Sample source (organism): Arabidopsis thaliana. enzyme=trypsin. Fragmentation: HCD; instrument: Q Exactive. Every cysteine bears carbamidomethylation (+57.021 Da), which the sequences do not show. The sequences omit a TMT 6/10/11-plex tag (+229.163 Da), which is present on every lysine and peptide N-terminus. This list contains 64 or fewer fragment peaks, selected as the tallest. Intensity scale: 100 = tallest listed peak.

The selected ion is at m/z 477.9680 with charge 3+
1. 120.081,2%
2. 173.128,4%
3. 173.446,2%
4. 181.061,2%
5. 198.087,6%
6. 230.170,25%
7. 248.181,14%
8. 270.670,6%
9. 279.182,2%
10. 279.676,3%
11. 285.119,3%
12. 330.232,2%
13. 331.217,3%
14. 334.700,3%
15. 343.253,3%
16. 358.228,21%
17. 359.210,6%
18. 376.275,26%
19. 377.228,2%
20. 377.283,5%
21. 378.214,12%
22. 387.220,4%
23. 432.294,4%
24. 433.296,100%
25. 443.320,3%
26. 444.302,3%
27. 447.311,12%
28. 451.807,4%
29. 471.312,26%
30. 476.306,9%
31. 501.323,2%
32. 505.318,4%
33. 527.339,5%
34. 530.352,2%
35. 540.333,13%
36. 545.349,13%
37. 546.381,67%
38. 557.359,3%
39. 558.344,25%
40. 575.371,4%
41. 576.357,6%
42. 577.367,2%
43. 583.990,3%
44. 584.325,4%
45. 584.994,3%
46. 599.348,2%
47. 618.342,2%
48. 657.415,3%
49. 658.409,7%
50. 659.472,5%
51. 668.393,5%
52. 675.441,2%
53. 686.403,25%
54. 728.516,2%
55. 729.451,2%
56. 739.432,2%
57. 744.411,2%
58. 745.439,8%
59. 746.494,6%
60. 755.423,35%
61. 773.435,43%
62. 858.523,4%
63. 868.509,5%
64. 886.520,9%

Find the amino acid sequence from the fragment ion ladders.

Precursor: m/z 477.9680; charge: 3+; neutral mass: 1430.882 Da.

y series, reading in from the C-terminus, initial value water plus a proton (19.018):
y1 376.275: +357.257 = K(+229.16)
y2 433.296: +57.021 = G
y3 546.381: +113.085 = L/I
y5 746.494: +200.113 = possibly L/I + S, or T + V (order not shown)
From the last y ion to the whole peptide (MH+): 685.40 = an unassigned stretch

We read the b series from the N-terminus, starting from a proton (1.007):
b1 358.228: +357.221 = Q with the terminal +229.16
b2 471.312: +113.084 = L/I
b3 558.344: +87.032 = S
b4 686.403: +128.059 = Q
b5 773.435: +87.032 = S
b6 886.520: +113.085 = L/I
Step from the final b ion to the whole peptide (MH+ - H2O): 527.36 = an unassigned stretch

For the matched peptide, QLSQSLLGK, the calculated mass is 1430.886 Da. Caveat: nothing in these steps tells L from I.

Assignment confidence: 99%
Identified fragments: 230.170 is intact tag, 330.232 is y4²⁺, 358.228 is b1, 376.275 is y1, 433.296 is y2, 443.320 is a2, 471.312 is b2, 530.352 is a3, 540.333 is b3-H2O, 546.381 is y3, 558.344 is b3, 658.409 is a4, 668.393 is b4-H2O, 686.403 is b4, 745.439 is a5, 746.494 is y5, 755.423 is b5-H2O, 773.435 is b5, 858.523 is a6, 868.509 is b6-H2O, 886.520 is b6